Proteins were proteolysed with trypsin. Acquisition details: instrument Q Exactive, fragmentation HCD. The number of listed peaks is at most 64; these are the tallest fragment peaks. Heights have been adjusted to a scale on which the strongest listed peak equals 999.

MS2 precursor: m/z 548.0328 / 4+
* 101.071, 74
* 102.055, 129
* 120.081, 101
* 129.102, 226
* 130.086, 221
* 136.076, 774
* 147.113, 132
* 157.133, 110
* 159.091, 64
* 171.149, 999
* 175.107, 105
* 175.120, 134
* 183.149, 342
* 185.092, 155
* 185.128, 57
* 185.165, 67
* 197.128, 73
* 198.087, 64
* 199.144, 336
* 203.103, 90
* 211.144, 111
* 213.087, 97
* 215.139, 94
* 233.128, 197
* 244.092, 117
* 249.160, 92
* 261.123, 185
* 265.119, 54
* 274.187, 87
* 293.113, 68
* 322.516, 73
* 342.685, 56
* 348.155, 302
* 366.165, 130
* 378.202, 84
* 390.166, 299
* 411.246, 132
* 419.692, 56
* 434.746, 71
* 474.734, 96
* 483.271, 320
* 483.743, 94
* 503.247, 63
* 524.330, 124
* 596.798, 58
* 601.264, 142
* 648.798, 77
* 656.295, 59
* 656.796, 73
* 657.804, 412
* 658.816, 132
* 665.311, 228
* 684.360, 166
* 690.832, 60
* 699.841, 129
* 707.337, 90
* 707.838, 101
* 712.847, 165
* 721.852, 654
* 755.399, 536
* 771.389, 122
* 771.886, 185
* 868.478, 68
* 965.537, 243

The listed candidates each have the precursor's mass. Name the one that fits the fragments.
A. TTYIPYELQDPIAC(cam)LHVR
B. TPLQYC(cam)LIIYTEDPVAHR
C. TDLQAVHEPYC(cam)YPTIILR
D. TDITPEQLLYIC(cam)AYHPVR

Option A.

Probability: 99%
Peak assignments: 136.076 = Imm-Y | 755.399 = y(6) | 483.271 = y(8)^2 | 348.155 = b(3)-H2O | 390.166 = internal PYE | 965.537 = y(8) | 684.360 = y(5) | 185.092 = b(2)-H2O | 175.120 = y(1) | 411.246 = y(3) | 366.165 = b(3) | 102.055 = Imm-E | 524.330 = y(4) | 175.107 = a(2) | 203.103 = b(2) | 274.187 = y(2) | 378.202 = y(6)^2 | 101.071 = Imm-Q | 322.516 = y(8)^3 | 434.746 = y(7)^2 | 868.478 = y(7) | 503.247 = internal IPYE | 342.685 = y(5)^2